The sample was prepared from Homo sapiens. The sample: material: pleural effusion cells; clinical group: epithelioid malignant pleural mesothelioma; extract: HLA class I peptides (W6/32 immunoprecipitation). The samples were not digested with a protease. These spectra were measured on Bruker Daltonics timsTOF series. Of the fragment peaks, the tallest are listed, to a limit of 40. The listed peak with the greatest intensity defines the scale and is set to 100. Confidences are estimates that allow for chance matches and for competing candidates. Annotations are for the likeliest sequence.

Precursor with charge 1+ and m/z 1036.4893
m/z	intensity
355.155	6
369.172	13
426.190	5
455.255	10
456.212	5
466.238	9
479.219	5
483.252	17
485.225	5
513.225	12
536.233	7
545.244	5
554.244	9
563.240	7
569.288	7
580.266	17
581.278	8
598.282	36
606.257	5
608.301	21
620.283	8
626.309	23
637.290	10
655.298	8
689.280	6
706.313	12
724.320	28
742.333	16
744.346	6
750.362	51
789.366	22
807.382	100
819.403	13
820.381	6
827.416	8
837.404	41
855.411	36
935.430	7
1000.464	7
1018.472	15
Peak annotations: 369.172 (internal GPVD), 455.255 (a5), 456.212 (internal PVDGS), 483.252 (b5), 536.233 (y5-H2O), 554.244 (y5), 569.288 (internal PVDGSL), 580.266 (b6-H2O), 581.278 (b6-H2O isotope), 598.282 (b6), 637.290 (b7-H2O), 655.298 (b7), 724.320 (b8-H2O), 742.333 (b8), 750.362 (y7), 789.366 (y8-H2O), 807.382 (y8), 827.416 (a9), 837.404 (b9-H2O), 855.411 (b9), 935.430 (y9), 1018.472 (precursor-H2O)
Interpretation: TQGPVDGSLY (0.99)
Chemical formula: C45H69N11O17
Precursor error: -5.1 ppm
Intensity explained: 74%
Bonds covered: 8 of 9
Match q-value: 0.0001
Protein match: Tensin-3 (TNS3, Q68CZ2)
Position in protein: 345-354
Taxon: Homo sapiens
Observed mass: 1035.482 Da